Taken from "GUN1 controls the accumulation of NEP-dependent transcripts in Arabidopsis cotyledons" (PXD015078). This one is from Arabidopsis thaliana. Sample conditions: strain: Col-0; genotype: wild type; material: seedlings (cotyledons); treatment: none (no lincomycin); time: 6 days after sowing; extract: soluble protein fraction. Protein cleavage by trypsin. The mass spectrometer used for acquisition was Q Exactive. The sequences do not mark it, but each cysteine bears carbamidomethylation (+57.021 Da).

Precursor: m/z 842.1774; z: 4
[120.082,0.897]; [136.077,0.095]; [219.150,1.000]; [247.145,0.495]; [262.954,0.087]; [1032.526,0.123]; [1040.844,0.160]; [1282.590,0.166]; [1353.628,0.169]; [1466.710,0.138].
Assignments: imm(F) at 120.082, imm(Y) at 136.077, a2 at 219.150, b2 at 247.145, y18 2+ at 1032.526, y11 at 1282.590, y12 at 1353.628, y13 at 1466.710
Peptide matches:
1. FVLSAGHGCM(+15.99)LLYALLHLAGYDSVQEEDLK: 60%
Precursor neutral mass: 3364.680 Da